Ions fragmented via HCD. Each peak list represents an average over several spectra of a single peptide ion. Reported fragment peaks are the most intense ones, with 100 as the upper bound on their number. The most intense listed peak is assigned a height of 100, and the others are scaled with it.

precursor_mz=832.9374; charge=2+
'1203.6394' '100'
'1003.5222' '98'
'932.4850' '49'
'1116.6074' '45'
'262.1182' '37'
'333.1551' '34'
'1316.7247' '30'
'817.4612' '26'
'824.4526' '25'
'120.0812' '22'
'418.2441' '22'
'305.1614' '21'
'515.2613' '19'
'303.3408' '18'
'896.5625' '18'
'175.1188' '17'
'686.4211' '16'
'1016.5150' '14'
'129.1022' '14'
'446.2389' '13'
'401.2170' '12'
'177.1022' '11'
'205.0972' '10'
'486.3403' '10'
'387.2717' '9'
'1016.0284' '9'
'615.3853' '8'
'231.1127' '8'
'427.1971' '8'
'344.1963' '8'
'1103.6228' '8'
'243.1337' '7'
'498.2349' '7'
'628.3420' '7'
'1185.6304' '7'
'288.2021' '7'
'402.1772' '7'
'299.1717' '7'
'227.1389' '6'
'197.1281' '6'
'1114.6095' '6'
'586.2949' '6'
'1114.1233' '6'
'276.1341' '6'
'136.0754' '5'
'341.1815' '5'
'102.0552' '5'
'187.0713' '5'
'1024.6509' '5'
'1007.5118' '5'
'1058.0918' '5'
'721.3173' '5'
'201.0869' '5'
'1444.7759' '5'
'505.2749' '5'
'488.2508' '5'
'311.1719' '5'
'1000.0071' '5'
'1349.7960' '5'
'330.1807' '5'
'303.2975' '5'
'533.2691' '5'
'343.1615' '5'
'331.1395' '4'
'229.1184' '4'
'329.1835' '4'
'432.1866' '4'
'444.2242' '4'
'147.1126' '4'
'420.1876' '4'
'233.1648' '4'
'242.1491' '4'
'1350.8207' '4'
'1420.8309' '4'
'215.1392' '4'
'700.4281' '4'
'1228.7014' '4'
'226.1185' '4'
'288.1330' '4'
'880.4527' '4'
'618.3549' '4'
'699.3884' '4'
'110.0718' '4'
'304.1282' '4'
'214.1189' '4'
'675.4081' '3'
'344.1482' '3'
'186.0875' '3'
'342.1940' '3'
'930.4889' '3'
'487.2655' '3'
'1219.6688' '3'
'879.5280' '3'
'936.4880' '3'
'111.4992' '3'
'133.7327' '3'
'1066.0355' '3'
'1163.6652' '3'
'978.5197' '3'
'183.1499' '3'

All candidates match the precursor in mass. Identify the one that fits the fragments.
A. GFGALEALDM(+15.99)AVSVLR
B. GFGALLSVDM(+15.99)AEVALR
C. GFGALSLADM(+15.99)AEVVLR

Answer C: GFGALSLADM(+15.99)AEVVLR.

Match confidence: almost certain
Marked peaks: 262.1182 = b3, 333.1551 = b4, 120.0812 = Imm-F, 418.2441 = a5, 305.1614 = a4, 515.2613 = b6-H2O, 175.1188 = y1, 686.4211 = y6, 446.2389 = b5, 177.1022 = a2, 205.0972 = b2, 486.3403 = y4, 387.2717 = y3, 615.3853 = y5, 628.3420 = b7-H2O, 288.2021 = y2, 276.1341 = internal FGA, 102.0552 = Imm-E, 505.2749 = a6, 533.2691 = b6, 329.1835 = internal GALS, 242.1491 = internal GAL, 699.3884 = b8-H2O